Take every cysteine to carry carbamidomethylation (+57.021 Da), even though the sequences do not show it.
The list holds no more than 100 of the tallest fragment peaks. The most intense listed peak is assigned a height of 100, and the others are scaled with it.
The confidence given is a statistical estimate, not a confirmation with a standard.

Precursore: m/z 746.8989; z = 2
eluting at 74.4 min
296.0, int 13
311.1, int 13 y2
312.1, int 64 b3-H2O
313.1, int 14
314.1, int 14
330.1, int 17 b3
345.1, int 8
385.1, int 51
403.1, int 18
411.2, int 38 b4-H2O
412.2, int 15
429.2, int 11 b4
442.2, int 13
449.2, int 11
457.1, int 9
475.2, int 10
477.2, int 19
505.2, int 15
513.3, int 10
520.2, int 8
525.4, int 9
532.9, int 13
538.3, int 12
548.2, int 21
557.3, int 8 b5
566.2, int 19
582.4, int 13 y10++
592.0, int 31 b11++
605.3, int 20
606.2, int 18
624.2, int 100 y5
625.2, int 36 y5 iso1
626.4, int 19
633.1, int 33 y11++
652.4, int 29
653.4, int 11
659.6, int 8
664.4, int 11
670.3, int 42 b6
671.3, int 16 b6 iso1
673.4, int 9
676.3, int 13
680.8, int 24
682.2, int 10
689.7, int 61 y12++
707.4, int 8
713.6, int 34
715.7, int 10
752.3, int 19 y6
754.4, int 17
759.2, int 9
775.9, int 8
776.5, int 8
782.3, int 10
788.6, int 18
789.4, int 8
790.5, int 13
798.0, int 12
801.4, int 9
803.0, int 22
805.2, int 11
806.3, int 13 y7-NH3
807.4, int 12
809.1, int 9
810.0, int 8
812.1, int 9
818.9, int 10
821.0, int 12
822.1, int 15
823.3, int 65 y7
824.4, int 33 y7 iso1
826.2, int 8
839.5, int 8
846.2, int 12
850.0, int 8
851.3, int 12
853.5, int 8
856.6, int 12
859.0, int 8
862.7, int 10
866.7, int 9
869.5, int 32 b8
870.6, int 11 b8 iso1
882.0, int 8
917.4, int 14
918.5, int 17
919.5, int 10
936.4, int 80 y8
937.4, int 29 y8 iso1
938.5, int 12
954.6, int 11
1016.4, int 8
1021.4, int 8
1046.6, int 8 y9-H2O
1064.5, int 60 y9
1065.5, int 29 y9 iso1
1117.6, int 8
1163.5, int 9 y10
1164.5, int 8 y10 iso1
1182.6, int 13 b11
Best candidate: DLTVKLAKPTN(+0.98)YE (confidence 95%)
Mods: deamidation on N11; Elemental formula: C67H109N15O23; Theoretical neutral mass: 1491.7821 Da; Residues whose order the peaks leave open: P9-N11, Y12-E13

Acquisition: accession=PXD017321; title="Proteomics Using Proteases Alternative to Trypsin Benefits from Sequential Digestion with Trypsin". The biological source of the sample is Schizosaccharomyces pombe OY26. Experimental condition: strain: oy26; material: whole cell lysate; extract: in-gel digest with AspN. Peptides were produced with Asp-N as the protease. MS instrument: LTQ Orbitrap Elite | fragmentation: CID. Fragment tolerance: 0.5 m/z.